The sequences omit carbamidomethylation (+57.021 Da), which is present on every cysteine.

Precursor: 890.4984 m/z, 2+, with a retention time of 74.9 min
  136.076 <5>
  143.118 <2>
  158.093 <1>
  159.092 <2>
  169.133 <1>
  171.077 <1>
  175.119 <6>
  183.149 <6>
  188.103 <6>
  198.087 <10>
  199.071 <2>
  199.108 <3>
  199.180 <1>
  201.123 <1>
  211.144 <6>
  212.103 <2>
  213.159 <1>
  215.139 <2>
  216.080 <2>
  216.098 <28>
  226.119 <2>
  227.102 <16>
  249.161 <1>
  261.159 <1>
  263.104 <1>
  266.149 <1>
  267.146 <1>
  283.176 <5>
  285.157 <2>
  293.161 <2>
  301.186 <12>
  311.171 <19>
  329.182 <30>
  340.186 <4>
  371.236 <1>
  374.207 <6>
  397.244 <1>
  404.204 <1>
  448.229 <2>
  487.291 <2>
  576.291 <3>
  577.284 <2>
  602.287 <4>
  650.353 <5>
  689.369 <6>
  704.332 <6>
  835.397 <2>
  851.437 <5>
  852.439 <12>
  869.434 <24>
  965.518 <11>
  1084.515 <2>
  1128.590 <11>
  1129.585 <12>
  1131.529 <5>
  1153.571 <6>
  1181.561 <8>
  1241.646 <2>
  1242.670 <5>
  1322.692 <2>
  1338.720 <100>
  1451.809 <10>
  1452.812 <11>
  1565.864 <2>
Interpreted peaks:
* 175.119 = y_1 +R
* 448.229 = y_3 +SW
* 576.291 = y_4 +Q
* 689.369 = y_5 +I
* 852.439 = y_6 +Y
* 965.518 = y_7 +L
* 1128.590 = y_8 +Y
* 1338.720 = y_10 +PL
* 1451.809 = y_11 +L
* 216.098 = b_2 +NT
* 329.182 = b_3 +L
* 158.093 = y_1-NH3
* 835.397 = y_6-NH3
* 198.087 = b_2-H2O
* 199.071 = b_2-NH3
* 311.171 = b_3-H2O
* 188.103 = a_2
* 301.186 = a_3
* 183.149 = LP-CO internal
* 211.144 = LP internal
* 215.139 = TL internal
* 374.207 = PLY internal
* 487.291 = LPLY internal
* 650.353 = PLYLY internal
* 136.076 = imm. Y
* 159.092 = imm. W
* 1129.585 = y_8 isotope
* 1452.812 = y_11 isotope
Plausible peptides:
1) NTLLPLYLYIQSWR (prob. 0.99)
Elemental formula: C86H130N20O21 | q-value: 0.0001 | Protein's organism: Homo sapiens | Order not shown by the fragments: N1-T2, P5-L6, S12-W13

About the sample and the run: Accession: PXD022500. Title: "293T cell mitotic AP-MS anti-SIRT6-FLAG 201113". Taxonomy: Homo sapiens. The sample: strain: HEK293T; material: cells; treatment: paclitaxel (mitotic arrest); time: mitosis; medium: DMEM with 10% fetal bovine serum; extract: anti-FLAG immunoprecipitation, in-gel digest. enzyme=trypsin. Setup: Q Exactive HF, HCD.